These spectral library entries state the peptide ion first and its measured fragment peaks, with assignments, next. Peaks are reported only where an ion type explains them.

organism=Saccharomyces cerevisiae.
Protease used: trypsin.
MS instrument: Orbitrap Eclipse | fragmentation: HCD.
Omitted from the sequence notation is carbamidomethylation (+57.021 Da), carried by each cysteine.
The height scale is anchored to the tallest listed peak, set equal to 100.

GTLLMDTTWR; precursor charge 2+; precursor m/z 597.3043
131.082 (rel. int. 4) a2
141.066 (rel. int. 3) b2-H2O
159.077 (rel. int. 4) b2
159.092 (rel. int. 8) W immonium
175.120 (rel. int. 11) y1
199.181 (rel. int. 9) LL-CO internal
227.176 (rel. int. 5) LL internal
254.151 (rel. int. 54) b3-H2O
272.161 (rel. int. 13) b3
344.173 (rel. int. 3) y2-NH3
357.251 (rel. int. 4) a4
361.199 (rel. int. 4) y2
385.246 (rel. int. 6) b4
462.247 (rel. int. 4) y3
563.296 (rel. int. 28) y4
678.322 (rel. int. 49) y5
791.352 (rel. int. 3) y6-H2O
809.363 (rel. int. 100) y6
922.447 (rel. int. 59) y7
1035.532 (rel. int. 10) y8
Probability correct: 99%

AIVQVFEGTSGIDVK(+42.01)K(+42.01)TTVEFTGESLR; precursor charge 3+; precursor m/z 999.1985
157.134 (rel. int. 17) a2
175.120 (rel. int. 25) y1
185.129 (rel. int. 18) b2
228.135 (rel. int. 47) VQ internal
284.198 (rel. int. 19) b3
341.218 (rel. int. 12) K(+42.01)K(+42.01) internal
375.235 (rel. int. 16) y3
412.256 (rel. int. 21) b4
494.297 (rel. int. 11) b5-NH3
511.326 (rel. int. 35) b5
561.300 (rel. int. 28) y5
658.396 (rel. int. 11) b6
662.348 (rel. int. 33) y6
787.437 (rel. int. 14) b7
809.416 (rel. int. 47) y7
938.458 (rel. int. 98) y8
1037.528 (rel. int. 48) y9
1138.571 (rel. int. 65) y10
1239.622 (rel. int. 100) y11
1409.732 (rel. int. 50) y12
1579.825 (rel. int. 12) y13
1580.835 (rel. int. 13) y13 isotope
1678.901 (rel. int. 17) y14
1793.926 (rel. int. 17) y15
Probability correct: 90%

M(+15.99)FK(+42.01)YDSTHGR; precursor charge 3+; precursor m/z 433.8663
120.081 (rel. int. 52) F immonium
126.092 (rel. int. 100) K(ac)-NH3 immonium
136.076 (rel. int. 22) Y immonium
143.118 (rel. int. 7) K(ac) immonium
158.093 (rel. int. 11) y1-NH3
175.120 (rel. int. 53) y1
185.104 (rel. int. 9) y3++
231.112 (rel. int. 14) b2-CH4SO
232.141 (rel. int. 17) y2
235.628 (rel. int. 10) y4++
369.200 (rel. int. 12) y3
470.248 (rel. int. 42) y4
557.281 (rel. int. 10) y5
564.283 (rel. int. 15) b4-CH4SO
672.307 (rel. int. 11) y6
835.370 (rel. int. 7) y7
Probability correct: 98%